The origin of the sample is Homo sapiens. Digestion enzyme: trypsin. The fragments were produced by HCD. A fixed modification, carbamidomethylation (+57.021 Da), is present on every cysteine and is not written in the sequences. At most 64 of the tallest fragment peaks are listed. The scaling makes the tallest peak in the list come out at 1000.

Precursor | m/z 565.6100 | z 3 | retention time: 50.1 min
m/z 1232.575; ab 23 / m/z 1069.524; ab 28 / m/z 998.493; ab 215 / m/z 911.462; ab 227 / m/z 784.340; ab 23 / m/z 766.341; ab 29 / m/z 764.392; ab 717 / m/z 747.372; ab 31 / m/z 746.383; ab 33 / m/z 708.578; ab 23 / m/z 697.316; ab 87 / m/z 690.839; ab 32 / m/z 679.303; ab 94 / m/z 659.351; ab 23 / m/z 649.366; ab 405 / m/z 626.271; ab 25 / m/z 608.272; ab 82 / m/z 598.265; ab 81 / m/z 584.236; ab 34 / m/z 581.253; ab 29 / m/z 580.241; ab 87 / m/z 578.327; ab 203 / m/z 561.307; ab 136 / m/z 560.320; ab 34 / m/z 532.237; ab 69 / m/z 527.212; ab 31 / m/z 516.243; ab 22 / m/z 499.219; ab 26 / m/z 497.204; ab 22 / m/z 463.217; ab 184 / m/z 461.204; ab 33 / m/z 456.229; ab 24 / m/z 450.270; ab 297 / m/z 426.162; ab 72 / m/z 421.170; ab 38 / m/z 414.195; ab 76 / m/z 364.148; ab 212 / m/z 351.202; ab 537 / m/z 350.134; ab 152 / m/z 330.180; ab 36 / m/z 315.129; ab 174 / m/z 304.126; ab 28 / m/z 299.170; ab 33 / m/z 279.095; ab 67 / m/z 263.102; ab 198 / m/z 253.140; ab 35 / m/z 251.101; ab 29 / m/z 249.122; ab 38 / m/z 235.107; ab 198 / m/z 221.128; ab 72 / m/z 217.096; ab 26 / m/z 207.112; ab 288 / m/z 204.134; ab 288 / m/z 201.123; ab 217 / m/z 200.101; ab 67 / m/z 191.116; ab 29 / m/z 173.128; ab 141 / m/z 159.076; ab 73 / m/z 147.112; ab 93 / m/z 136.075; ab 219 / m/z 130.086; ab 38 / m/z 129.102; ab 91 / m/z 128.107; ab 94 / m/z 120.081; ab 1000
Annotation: immonium F at 120.081 | y7 at 764.392 | y3 at 351.202 | y6 at 649.366 | y4 at 450.270 | y2 at 204.134 | internal YA-CO at 207.112 | y8 at 911.462 | immonium Y at 136.075 | b2 at 201.123 | y9 at 998.493 | internal TFD at 364.148 | y5 at 578.327 | internal YA at 235.107 | internal FD at 263.102 | b4 at 463.217 | internal DAQ at 315.129 | internal DYA at 350.134 | a2 at 173.128 | y5-NH3 at 561.307 | b6-H2O at 679.303 | y1 at 147.112 | y1-H2O at 129.102 | b6 at 697.316 | b5-H2O at 608.272 | internal DAQV at 414.195 | internal AS at 159.076 | internal TF-CO at 221.128 | internal FDY at 426.162 | internal AQ at 200.101 | internal DY at 279.095 | internal ASFD at 421.170 | internal TF at 249.122 | y1-NH3 at 130.086 | b3-H2O at 330.180 | internal AQV at 299.170 | y7-H2O at 746.383 | y7-NH3 at 747.372 | internal TFDY at 527.212 | internal DY-CO at 251.101 | b7-H2O at 766.341 | y10 at 1069.524 | b5 at 626.271 | y8^2 at 456.229 | y11 at 1232.575 | b7 at 784.340 | internal FDYA at 497.204
Call: VTFDYASFDAQVFGK
Certainty: 0.90
Mods: none | Intensity explained: 91% | Bonds covered: 12 of 14 | Source protein: Myelin transcription factor 1 (MYT1, Q01538) | Precursor neutral mass: 1693.808 Da | Residues the ladder does not order: V1-T2, F3-D4